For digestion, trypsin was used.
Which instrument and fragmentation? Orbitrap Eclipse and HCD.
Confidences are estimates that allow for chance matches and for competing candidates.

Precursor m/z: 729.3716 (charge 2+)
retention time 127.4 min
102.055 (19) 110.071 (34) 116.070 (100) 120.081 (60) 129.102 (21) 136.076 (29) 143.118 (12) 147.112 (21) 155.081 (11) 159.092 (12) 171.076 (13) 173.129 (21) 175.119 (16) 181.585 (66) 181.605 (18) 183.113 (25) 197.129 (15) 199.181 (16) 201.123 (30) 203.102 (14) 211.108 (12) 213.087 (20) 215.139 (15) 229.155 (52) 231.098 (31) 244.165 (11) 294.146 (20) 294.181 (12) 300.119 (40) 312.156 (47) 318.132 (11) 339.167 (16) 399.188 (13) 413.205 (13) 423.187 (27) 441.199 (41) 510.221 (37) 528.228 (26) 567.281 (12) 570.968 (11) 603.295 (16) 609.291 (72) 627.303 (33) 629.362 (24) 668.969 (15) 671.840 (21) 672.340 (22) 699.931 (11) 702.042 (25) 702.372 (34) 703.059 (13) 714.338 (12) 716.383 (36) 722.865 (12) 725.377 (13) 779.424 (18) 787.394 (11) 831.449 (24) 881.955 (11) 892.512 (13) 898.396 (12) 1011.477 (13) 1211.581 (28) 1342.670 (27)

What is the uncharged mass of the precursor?
1456.729 Da, from (m/z − 1.00728) × 2.

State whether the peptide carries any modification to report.
Yes, modified as follows: cyclisation to pyroglutamate on the N-terminus.

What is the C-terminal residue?
P = proline.

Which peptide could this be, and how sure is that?
1. [Gln->pyro-Glu]-QVTESVSDSITVLP (confidence 99%)

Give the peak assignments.
102.055 E immonium, 116.070 y1, 183.113 a2, 211.108 b2, 229.155 y2, 294.146 b3-H2O, 300.119 internal TES-H2O, 312.156 b3, 318.132 internal TES, 413.205 a4, 423.187 b4-H2O, 441.199 b4, 510.221 b5-H2O, 528.228 b5, 609.291 b6-H2O, 627.303 b6, 714.338 b7, 831.449 y8, 1011.477 b10-H2O, 1211.581 b12-H2O, 1342.670 b13